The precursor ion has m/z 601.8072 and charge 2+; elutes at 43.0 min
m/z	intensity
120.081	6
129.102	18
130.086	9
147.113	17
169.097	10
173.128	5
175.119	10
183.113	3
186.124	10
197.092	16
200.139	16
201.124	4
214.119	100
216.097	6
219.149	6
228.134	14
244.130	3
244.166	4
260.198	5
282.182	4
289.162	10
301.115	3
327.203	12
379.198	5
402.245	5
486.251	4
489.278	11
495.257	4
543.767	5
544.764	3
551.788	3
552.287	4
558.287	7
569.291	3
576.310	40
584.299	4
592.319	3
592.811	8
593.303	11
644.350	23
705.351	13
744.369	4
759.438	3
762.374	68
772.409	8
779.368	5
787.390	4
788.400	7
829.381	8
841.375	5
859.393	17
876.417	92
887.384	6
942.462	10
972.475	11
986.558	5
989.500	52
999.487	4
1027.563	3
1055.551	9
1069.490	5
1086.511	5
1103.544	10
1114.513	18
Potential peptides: {"VNLNGESSINR": "almost certain"}
Modified residues: none; Elemental formula: C48H83N17O19; Matched intensity: 67%; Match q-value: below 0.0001; Measured neutral mass: 1201.600 Da
Fragment assignments:
120.081	6	n/a
129.102	18	n/a
130.086	9	n/a
147.113	17	n/a
169.097	10	n/a
173.128	5	int(SI-CO)
175.119	10	y1
183.113	3	int(SI-H2O)
186.124	10	a2
197.092	16	b2-NH3
200.139	16	int(NL-CO)
201.124	4	int(SI)
214.119	100	b2
216.097	6	n/a
219.149	6	n/a
228.134	14	int(NL)
244.130	3	n/a
244.166	4	n/a
260.198	5	n/a
282.182	4	n/a
289.162	10	y2
301.115	3	int(NGE)
327.203	12	b3
379.198	5	n/a
402.245	5	y3
486.251	4	y9-H2O^2
489.278	11	y4
495.257	4	y9^2
543.767	5	y10-NH3^2
544.764	3	n/a
551.788	3	n/a
552.287	4	n/a
558.287	7	n/a
569.291	3	n/a
576.310	40	y5
584.299	4	n/a
592.319	3	n/a
592.811	8	n/a
593.303	11	n/a
644.350	23	n/a
705.351	13	y6
744.369	4	y7-H2O
759.438	3	n/a
762.374	68	y7
772.409	8	n/a
779.368	5	n/a
787.390	4	n/a
788.400	7	n/a
829.381	8	n/a
841.375	5	n/a
859.393	17	y8-NH3
876.417	92	y8
887.384	6	n/a
942.462	10	n/a
972.475	11	y9-NH3
986.558	5	n/a
989.500	52	y9
999.487	4	n/a
1027.563	3	n/a
1055.551	9	n/a
1069.490	5	n/a
1086.511	5	y10-NH3
1103.544	10	y10
1114.513	18	n/a
Probable second peptide in the scan: TNNIDRDIIK/2 at m/z 601.33, with y1 at 147.113; b2 at 216.097; y2 at 260.198; y6 at 759.438; b7 at 829.381; b8 at 942.462; y8 at 986.558; b9 at 1055.551

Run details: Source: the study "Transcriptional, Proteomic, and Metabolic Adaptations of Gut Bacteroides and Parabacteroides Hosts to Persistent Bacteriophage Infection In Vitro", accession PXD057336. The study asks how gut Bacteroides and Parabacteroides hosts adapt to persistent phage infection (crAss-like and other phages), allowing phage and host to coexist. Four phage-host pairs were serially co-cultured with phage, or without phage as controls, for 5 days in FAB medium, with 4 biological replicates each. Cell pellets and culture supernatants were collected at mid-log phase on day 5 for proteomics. Digest: trypsin. Mass spectrometer: Orbitrap Exploris 480. Fragmentation method: HCD.